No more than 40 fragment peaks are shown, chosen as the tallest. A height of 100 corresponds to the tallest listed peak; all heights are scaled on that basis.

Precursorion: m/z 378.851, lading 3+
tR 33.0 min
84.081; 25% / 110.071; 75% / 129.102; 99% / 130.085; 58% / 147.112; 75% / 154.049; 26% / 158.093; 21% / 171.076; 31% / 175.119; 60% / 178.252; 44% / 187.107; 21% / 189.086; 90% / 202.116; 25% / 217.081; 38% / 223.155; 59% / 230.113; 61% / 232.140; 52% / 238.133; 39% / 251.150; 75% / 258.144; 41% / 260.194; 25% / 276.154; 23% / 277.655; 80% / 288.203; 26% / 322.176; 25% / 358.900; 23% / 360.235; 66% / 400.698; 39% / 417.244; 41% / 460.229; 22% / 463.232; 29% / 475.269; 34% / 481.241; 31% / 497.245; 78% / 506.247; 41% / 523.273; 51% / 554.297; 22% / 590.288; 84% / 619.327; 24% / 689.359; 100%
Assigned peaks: 175.119 y1 | 232.140 y2 | 360.235 y3 | 238.133 y4++ | 590.288 y5 | 689.359 y6 | 217.081 b2 | 158.093 y1-NH3 | 400.698 y7-NH3++ | 189.086 a2 | 84.081 immonium K-NH3
Top hit: SETQVDDKGR [firm]
Chemical formula: C44H75N15O20 | Calculated mass: 1133.5313 Da | Matched intensity: 33% | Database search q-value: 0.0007 | Measured neutral mass: 1133.531 Da | Order taken from the database: S1-E2, T3-Q4

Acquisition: Recorded for this sample: organism: Saccharomyces cerevisiae. The protein sample was treated with trypsin for digestion. Fragmentation method: HCD.